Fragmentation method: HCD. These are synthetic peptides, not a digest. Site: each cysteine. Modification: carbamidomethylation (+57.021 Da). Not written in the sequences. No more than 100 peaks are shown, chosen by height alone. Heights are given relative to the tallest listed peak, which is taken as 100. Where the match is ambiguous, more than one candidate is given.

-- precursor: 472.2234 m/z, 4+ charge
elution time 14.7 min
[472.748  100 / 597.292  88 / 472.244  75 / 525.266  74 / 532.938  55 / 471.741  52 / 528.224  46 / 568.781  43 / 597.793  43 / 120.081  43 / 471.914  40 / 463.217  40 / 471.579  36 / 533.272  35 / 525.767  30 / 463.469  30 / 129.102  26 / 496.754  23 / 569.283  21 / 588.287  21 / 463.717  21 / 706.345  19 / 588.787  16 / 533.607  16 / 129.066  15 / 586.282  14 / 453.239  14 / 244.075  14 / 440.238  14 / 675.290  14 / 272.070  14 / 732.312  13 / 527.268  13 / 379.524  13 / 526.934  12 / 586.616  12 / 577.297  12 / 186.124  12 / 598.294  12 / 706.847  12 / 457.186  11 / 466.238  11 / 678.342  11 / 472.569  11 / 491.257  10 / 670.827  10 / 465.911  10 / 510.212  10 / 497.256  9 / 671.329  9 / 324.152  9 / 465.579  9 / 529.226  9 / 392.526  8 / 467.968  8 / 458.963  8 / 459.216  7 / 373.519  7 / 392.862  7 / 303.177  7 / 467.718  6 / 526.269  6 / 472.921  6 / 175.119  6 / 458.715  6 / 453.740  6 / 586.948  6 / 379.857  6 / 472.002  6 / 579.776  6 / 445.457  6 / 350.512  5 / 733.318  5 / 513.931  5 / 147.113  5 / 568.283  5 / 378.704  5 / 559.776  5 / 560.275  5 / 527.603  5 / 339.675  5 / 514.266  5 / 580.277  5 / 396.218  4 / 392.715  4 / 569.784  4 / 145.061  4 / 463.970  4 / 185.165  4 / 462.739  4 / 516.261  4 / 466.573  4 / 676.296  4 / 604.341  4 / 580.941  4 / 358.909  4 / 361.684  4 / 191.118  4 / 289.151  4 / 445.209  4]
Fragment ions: 175.119 y1 +R; 303.177 y2 +Q; 440.238 y3 +H; 577.297 y4 +H; 289.151 y4++; 678.342 y5 +T; 339.675 y5++; 396.218 y6++ +L; 453.239 y7++ +N; 496.754 y8++ +S; 525.266 y9++ +G; 350.512 y9+++; 568.781 y10++ +S; 379.524 y10+++; 597.292 y11++ +G; 670.827 y12++ +F; 706.345 y13++ +A; 513.931 y14+++ +K; 532.938 y15+++ +G; 586.282 y16+++ +C; 516.261 y9-H2O++; 559.776 y10-H2O++; 588.287 y11-H2O++; 272.070 b2-H2O; 457.186 b4-H2O; 528.224 b5-H2O; 675.290 b6-H2O; 732.312 b7-H2O; 467.718 parent-H2O++++; 467.968 parent-NH3++++; 145.061 internal GS; 186.124 internal GK; 466.238 internal NLTH; 120.081 imm(F); 379.857 y10+++ isotope; 453.740 y7++ isotope; 497.256 y8++ isotope; 514.266 y14+++ isotope; 525.767 y9++ isotope; 526.269 y9++ 2nd isotope; 529.226 b5-H2O isotope; 533.272 y15+++ isotope; 533.607 y15+++ 2nd isotope; 560.275 y10-H2O++ isotope; 569.283 y10++ isotope; 569.784 y10++ 2nd isotope; 586.616 y16+++ isotope; 586.948 y16+++ 2nd isotope; 588.787 y11-H2O++ isotope; 597.793 y11++ isotope; 598.294 y11++ 2nd isotope; 671.329 y12++ isotope; 676.296 b6-H2O isotope; 706.847 y13++ isotope; 733.318 b7-H2O isotope
Top candidate: ECGKAFGSGSNLTHHQR
Confidence: 0.99
Alternative assignments: nothing close
Modifications: only the fixed ones
Precursor error: -0.2 ppm
Share of listed intensity explained: 58%
Backbone bonds with an ion: 16 of 16
Order not shown by the fragments: none